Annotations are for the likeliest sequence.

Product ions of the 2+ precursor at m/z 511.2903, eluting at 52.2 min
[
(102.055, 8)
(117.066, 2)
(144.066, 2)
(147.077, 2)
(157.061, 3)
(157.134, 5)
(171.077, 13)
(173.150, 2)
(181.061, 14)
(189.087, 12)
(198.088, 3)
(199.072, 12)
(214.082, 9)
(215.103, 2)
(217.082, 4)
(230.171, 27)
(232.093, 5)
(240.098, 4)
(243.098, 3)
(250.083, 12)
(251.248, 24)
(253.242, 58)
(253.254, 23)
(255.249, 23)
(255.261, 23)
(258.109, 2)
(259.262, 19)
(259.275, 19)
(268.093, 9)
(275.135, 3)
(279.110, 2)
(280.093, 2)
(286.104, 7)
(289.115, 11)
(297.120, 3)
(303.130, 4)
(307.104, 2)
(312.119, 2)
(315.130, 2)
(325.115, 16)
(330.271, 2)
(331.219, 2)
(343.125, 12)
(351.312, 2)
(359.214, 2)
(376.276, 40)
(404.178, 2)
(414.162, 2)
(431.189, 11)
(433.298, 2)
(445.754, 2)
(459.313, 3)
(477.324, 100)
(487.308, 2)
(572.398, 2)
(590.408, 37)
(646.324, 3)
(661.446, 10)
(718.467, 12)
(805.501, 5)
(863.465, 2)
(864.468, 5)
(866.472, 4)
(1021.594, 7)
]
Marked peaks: 376.28 (y1 +K(+229.16)); 477.32 (y2 +T); 590.41 (y3 +I); 661.45 (y4 +A); 718.47 (y5 +G); 805.50 (y6 +S); 217.08 (b2 +ES); 459.31 (y2-H2O); 572.40 (y3-H2O); 199.07 (b2-H2O); 286.10 (b3-H2O); 343.13 (b4-H2O); 414.16 (b5-H2O); 102.06 (a1); 189.09 (a2); 214.08 (internal SSG-H2O); 232.09 (internal SSG); 303.13 (internal SSGA); 230.17 (tag ion)
Hits:
1. ESSGAITK(+229.16)	0.99
Mods: a TMT 6/10/11-plex tag on K8 | Molecular formula: C40[13C]4H77N10[15N]O16 | Monoisotopic mass: 1020.5654 Da | Error: +0.6 ppm | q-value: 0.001 | Measured neutral mass: 1020.566 Da

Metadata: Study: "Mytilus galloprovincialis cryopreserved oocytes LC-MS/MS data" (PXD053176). The sample was sourced from Mytilus galloprovincialis. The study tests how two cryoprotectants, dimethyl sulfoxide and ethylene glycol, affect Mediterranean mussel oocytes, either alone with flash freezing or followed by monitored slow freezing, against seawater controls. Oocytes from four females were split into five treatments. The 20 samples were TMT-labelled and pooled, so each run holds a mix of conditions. Sample conditions: material: oocytes; multiplexed conditions: seawater control, DMSO 1.5 M, ethylene glycol 1.5 M, each cryoprotectant with flash freezing or monitored slow freezing; fraction: 1. Enzyme: trypsin. MS used: LTQ Orbitrap Elite.